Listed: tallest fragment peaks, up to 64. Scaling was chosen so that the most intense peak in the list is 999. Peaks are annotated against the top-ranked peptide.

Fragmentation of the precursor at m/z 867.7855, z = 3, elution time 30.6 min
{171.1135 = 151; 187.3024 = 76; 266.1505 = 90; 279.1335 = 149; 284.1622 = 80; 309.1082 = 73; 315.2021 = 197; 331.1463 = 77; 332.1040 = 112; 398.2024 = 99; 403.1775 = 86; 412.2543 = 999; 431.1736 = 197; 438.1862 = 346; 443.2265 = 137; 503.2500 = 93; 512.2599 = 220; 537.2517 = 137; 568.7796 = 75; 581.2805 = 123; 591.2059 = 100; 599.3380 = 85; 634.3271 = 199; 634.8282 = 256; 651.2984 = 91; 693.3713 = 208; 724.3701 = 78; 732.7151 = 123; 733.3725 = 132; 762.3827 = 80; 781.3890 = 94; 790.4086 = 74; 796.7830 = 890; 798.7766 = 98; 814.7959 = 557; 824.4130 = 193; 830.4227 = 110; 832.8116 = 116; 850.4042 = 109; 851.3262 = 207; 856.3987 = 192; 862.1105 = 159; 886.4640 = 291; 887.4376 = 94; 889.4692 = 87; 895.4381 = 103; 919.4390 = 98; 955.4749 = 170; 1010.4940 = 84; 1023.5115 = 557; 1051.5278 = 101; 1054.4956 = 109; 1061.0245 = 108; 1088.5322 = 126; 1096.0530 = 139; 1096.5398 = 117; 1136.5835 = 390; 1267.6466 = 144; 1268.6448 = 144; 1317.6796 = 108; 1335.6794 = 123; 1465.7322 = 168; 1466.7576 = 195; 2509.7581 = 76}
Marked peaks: 315.2021 = y3 | 412.2543 = y4 | 886.4640 = y9 | 1267.6466 = y12 | 634.3271 = y12++ | 1465.7322 = y14 | 733.3725 = y14++ | 889.4692 = y17++ | 171.1135 = b2 | 443.2265 = b5 | 693.3713 = b7 | 824.4130 = b8 | 895.4381 = b9 | 1023.5115 = b10 | 512.2599 = b10++ | 1136.5835 = b11 | 724.3701 = y14-H2O++ | 503.2500 = b10-H2O++ | 1317.6796 = b13-NH3 | 781.3890 = b15-NH3++ | 1051.5278 = b20-NH3++ | 862.1105 = p-NH3+++ | 266.1505 = internal-APP | 331.1463 = internal-MAQ | 634.8282 = y12++ iso1 | 1268.6448 = y12 iso1
Rank 1: IGSNALHMAQLPTPFHSTSQAPPAK (confidence 0.90)
Modified residues: none
Elemental formula: C115H181N33O34S
Precursor mass error: +6.8 ppm
Matched intensity: 48%
Bond coverage: 11 of 24

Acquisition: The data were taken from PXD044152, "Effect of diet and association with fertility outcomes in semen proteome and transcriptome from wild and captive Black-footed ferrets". The origin of the sample is Mustela nigripes. Sample conditions: material: semen (pooled by diet group); method: C18 nanoLC 60 min, Orbitrap Exploris 480, data-dependent acquisition. Proteins were proteolysed with trypsin.